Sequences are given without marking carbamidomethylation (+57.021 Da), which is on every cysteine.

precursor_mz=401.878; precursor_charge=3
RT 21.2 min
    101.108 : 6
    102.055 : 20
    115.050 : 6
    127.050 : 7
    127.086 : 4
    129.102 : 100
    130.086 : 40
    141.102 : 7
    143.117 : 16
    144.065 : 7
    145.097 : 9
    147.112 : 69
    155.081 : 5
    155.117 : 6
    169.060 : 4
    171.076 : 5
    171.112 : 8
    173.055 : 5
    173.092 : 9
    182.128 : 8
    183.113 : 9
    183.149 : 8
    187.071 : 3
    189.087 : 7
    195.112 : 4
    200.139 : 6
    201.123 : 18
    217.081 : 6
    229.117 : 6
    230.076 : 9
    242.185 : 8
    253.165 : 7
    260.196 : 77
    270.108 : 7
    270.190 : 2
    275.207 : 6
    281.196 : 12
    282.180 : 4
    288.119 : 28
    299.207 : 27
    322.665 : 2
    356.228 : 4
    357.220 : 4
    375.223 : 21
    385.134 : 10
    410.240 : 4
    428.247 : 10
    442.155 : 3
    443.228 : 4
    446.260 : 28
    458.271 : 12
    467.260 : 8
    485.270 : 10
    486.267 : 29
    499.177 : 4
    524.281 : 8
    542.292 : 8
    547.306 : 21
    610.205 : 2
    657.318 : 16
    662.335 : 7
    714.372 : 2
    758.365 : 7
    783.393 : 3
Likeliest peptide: KAVEGGDTADIK 0.99
PTMs: none | Bond coverage: 10 of 11 | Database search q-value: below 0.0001 | Measured neutral mass: 1202.612 Da | Order not shown by the fragments: K1-A2
Labelled peaks: y1 at 147.11; y2 at 260.20; y3 at 375.22; y4 at 446.26; y5 at 547.31; y6 at 662.34; b2 at 200.14; b3 at 299.21; b4 at 428.25; b5 at 485.27; b6 at 542.29; b7 at 657.32; b8 at 758.37; y1-18 at 129.10; y1-17 at 130.09; y2-18 at 242.19; y6-18(2+) at 322.67; b2-18 at 182.13; b2-17 at 183.11; b3-18 at 281.20; b3-17 at 282.18; b3-18(2+) at 141.10; b4-18 at 410.24; b5-18 at 467.26; b6-18 at 524.28; a1 at 101.11; int(GG) at 115.05; int(AV-28) at 143.12; int(TA-28) at 145.10; int(TA-18) at 155.08; int(EG-18) at 169.06; int(AV) at 171.11; int(GD) at 173.06; int(TA) at 173.09; int(EG) at 187.07; int(DT-28) at 189.09; int(VE-28) at 201.12; int(DT) at 217.08; int(VE) at 229.12; int(GGD) at 230.08; int(DTA-18) at 270.11; int(DTA) at 288.12; imm E at 102.06

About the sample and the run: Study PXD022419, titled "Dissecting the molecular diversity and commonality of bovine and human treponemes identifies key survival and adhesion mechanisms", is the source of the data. Sample details: material: cell pellet. The enzyme used for digestion was trypsin. Instrument | Q Exactive.